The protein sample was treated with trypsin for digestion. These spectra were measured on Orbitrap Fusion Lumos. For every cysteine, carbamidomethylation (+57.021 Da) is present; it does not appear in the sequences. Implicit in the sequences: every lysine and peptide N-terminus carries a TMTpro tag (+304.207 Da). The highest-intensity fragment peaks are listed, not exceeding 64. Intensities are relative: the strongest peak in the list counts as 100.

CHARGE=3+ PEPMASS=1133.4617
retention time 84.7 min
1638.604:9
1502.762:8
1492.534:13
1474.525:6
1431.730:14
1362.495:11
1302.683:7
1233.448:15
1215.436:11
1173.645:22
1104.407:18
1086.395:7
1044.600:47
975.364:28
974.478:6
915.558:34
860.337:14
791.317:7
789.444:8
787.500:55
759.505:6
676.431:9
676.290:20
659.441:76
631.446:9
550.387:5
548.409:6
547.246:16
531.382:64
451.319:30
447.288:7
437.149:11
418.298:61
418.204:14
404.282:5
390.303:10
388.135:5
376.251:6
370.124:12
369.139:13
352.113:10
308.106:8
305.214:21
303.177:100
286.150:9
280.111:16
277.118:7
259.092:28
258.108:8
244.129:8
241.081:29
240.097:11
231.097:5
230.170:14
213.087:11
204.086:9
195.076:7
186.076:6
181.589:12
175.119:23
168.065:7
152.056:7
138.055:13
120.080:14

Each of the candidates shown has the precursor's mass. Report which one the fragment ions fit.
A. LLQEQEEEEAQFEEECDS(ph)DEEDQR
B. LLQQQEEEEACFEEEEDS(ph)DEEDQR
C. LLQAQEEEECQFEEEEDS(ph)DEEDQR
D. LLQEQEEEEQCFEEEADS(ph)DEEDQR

B - LLQQQEEEEACFEEEEDS(ph)DEEDQR.

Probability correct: 99%
Peak assignments:
303.177  y2+
659.441  b3+
531.382  b2+
418.298  b1+
787.500  b4+
1044.600  b6+
915.558  b5+
241.081  internal-EE-H2O
975.364  y8-H3PO4+
259.092  internal-EE
175.119  y1+
1173.645  b7+
305.214  cleaved tag
676.290  y5+
1104.407  y9-H3PO4+
547.246  y4+
280.111  internal-CF-CO
1233.448  y10-H3PO4+
1431.730  b9+
860.337  y7-H3PO4+
120.080  imm F
418.204  y3+
370.124  internal-EEE-H2O
1362.495  y11-H3PO4+
240.097  internal-QE-H2O
437.149  internal-CFE
390.303  a1+
631.446  a3+
1638.604  y13-H3PO4+
286.150  y2-NH3+
308.106  internal-CF
1502.762  b10+
258.108  internal-QE
791.317  y6+
277.118  internal-FE
1302.683  b8+
759.505  a4+
231.097  internal-EE-CO
388.135  internal-EEE